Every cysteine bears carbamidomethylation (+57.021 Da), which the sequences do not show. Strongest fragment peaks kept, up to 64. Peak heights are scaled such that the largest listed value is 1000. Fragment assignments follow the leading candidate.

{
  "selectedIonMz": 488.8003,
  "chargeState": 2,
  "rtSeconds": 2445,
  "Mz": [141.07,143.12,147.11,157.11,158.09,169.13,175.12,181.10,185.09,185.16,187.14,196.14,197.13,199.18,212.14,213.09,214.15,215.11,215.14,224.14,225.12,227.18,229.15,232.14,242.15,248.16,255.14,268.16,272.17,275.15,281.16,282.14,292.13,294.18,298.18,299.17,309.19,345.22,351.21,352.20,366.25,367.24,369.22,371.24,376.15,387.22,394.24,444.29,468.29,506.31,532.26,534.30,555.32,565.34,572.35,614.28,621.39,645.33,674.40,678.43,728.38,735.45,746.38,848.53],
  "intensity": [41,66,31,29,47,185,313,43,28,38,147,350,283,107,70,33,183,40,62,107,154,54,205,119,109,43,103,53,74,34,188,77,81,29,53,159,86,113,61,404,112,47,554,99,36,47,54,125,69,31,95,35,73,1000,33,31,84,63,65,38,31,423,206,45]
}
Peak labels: y1 +R (175.12); y2 +P (272.17); y3 +P (369.22); y4 +V (468.29); y5 +P (565.34); y6 +L (678.43); y7 +G (735.45); y8 +L (848.53); b2 +QL (242.15); b3 +G (299.17); y1-H2O (157.11); y1-NH3 (158.09); y2-NH3 (255.14); y3-H2O (351.21); y3-NH3 (352.20); b2-H2O (224.14); b2-NH3 (225.12); b3-H2O (281.16); b3-NH3 (282.14); b4-H2O (394.24); a2 (214.15); PV-CO internal (169.13); PV internal (197.13); GLP internal (268.16); PVP internal (294.18)
Assignment: QLGLPVPPR [99%]
Calculated monoisotopic mass: 975.5866 Da
Precursor error: -0.5 ppm
Share of listed intensity explained: 61%
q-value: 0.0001
Protein match: phosphoserine transaminase (MMYC01_208577, A0A175W2P4)
Neutral mass: 975.586 Da

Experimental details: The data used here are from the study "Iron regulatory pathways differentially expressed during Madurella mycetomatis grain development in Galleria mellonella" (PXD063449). Taxonomy: Madurella mycetomatis. Recorded for this sample: strain: MM55; material: mycelia; treatment: iron limitation; time: 7 days; medium: iron-deplete yeast nitrogen base with glucose and glutamine, pH 6.5; extract: SDS lysate, FASP tryptic digest. Digestion of the proteins employed trypsin. Setup: Q Exactive, HCD.